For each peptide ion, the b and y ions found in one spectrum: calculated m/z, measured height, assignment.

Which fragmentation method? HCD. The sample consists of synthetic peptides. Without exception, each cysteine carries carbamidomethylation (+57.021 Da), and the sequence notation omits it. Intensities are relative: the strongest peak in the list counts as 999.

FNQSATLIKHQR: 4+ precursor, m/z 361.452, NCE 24
175.119  90 = y1
220.622  120 = y3^2
262.119  150 = b2
265.505  40 = y6^3
284.669  210 = y4^2
299.187  70 = y7^3
303.178  130 = y2
341.211  539 = y5^2
380.877  20 = b10^3
390.177  100 = b3
397.753  599 = y6^2
440.236  649 = y3
448.277  999 = y7^2
477.209  210 = b4
483.796  140 = y8^2
527.312  130 = y9^2
548.246  40 = b5
568.331  500 = y4
681.415  260 = y5
794.500  20 = y6

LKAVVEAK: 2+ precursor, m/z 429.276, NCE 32
147.113  160 = y1
218.150  330 = y2
242.186  130 = b2
313.223  50 = b3
347.193  120 = y3
372.734  220 = y7^2
446.261  160 = y4
545.329  190 = y5
616.366  999 = y6
744.461  160 = y7

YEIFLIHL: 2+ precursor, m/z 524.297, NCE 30
269.161  849 = y2
293.113  999 = b2
321.702  20 = y5^2
378.244  20 = y6^2
382.245  210 = y3
406.197  80 = b3
495.329  190 = y4
553.266  20 = b4
642.397  480 = y5
666.350  10 = b5
755.481  569 = y6
884.524  150 = y7